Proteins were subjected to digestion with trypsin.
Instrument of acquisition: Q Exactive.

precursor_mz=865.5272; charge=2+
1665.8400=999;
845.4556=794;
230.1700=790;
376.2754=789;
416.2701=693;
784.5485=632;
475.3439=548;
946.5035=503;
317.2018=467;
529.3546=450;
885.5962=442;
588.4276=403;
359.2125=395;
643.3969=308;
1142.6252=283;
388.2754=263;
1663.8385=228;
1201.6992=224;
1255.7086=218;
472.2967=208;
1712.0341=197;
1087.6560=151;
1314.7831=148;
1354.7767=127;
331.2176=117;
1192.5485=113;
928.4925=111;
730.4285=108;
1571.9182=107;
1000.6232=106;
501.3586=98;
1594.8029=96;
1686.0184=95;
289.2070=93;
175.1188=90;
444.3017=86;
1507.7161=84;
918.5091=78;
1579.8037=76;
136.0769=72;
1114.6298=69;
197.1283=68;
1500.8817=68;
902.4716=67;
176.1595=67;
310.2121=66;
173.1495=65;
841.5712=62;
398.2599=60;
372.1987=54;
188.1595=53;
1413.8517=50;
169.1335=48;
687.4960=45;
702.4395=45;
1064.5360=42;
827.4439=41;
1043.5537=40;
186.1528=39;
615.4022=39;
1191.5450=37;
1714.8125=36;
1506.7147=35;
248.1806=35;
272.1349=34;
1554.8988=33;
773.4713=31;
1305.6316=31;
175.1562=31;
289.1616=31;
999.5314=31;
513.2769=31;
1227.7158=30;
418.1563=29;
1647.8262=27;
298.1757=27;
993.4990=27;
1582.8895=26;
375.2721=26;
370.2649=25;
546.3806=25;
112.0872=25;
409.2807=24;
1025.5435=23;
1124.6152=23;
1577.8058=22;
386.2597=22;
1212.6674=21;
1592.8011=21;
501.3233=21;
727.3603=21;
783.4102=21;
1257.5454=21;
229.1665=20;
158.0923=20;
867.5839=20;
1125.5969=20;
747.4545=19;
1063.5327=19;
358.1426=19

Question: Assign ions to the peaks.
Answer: 376.2754 y1; 475.3439 y2; 588.4276 y3; 687.4960 y4; 784.5485 y5; 885.5962 y6; 1000.6232 y7; 1087.6560 y8; 1201.6992 y9; 1314.7831 y10; 1413.8517 y11; 317.2018 b1; 416.2701 b2; 529.3546 b3; 643.3969 b4; 730.4285 b5; 845.4556 b6; 946.5035 b7; 1043.5537 b8; 1142.6252 b9; 1255.7086 b10; 1354.7767 b11; 867.5839 y6-H2O; 398.2599 b2-H2O; 827.4439 b6-H2O; 928.4925 b7-H2O; 1025.5435 b8-H2O; 1124.6152 b9-H2O; 1125.5969 b9-NH3; 289.2070 a1; 388.2754 a2; 501.3586 a3; 615.4022 a4; 918.5091 a7; 1114.6298 a9; 1227.7158 a10; 169.1335 internal PV-CO; 197.1283 internal PV; 298.1757 internal TPV; 310.2121 internal PVI; 409.2807 internal PVIV; 418.1563 internal NSDT; 230.1700 intact tag

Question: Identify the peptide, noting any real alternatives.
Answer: (+229.16)-SVINSDTPVIVK(+229.16) (confident)

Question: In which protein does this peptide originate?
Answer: Thioredoxin family protein (LB359_05375, A0AAW4Y785), residues 12 to 23 (not unique: other genes encoding it, 5).

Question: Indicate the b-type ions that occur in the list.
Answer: b1, b2, b3, b4, b5, b6, b7, b8, b9, b10 and b11.

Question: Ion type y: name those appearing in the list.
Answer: y1, y2, y3, y4, y5, y6, y7, y8, y9, y10 and y11.